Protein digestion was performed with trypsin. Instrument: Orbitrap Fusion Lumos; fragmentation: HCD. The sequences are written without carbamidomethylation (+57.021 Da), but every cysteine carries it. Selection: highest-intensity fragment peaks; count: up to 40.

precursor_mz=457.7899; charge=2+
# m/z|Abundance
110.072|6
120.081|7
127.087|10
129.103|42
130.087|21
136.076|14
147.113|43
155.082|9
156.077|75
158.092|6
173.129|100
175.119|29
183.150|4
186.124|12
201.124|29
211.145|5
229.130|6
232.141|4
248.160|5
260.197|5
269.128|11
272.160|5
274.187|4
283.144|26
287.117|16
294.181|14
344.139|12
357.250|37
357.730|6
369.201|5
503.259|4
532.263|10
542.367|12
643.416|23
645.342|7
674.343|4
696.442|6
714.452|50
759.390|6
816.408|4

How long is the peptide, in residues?
Residues: 9.

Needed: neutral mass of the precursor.
It is 913.565 Da, since (m/z − 1.00728) × 2 gives that value.

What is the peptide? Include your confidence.
SLATGKPLK (prob. 0.99)

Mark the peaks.
129.103 y1-18; 130.087 y1-17; 147.113 y1; 173.129 a2; 183.150 int PL-28; 186.124 int GK; 201.124 b2; 211.145 int PL; 260.197 y2; 272.160 b3; 357.250 y3; 357.730 y7(2+); 542.367 y5; 643.416 y6; 696.442 y7-18; 714.452 y7

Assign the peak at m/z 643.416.
At m/z 643.416 the ion is y6, which denotes the last 6 residues (TGKPLK), charge 1+.

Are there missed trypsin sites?
It has none.

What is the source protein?
Tyrosine--tRNA ligase (tyrS, Q2RHS8), residues 42 to 50; number of other genes with the same peptide: 1.

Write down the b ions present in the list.
b2 and b3.